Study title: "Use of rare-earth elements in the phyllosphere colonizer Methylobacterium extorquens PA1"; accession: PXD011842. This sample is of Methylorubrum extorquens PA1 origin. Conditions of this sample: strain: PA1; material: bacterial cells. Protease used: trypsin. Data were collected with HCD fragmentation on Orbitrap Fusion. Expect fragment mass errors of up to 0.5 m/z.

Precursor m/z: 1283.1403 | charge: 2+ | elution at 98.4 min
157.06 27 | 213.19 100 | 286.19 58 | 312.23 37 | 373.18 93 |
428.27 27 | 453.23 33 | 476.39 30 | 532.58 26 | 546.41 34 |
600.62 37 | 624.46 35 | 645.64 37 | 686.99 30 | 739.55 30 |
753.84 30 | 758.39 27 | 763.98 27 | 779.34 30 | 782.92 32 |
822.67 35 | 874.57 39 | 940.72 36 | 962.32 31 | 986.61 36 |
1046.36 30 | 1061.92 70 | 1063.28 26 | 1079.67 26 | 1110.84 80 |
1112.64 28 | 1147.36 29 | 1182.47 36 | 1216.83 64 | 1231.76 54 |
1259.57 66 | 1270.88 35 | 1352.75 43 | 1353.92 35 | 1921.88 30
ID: LVVYGIDDPAVAGIAC[+57.0215]WYTQPEK
Match confidence: highly likely, 90%
Formula: C118H177N27O35S; Theoretical neutral mass: 2564.2621 Da; Mass error: +1.5 ppm; Bonds covered: 9 of 22; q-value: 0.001; Measured neutral mass: 2564.266 Da; Order not fixed by the main ion series: L1-V2, D7-A12, A15-Q20, P21-K23
Annotated peaks:
- 213.19: b2
- 373.18: y3
- 1352.75: y11
- 645.64: b6
- 312.23: b3
- 1182.47: y9
- 1270.88: b13
- 1353.92: y11 M+1
- 1046.36: y19 2+
- 532.58: b5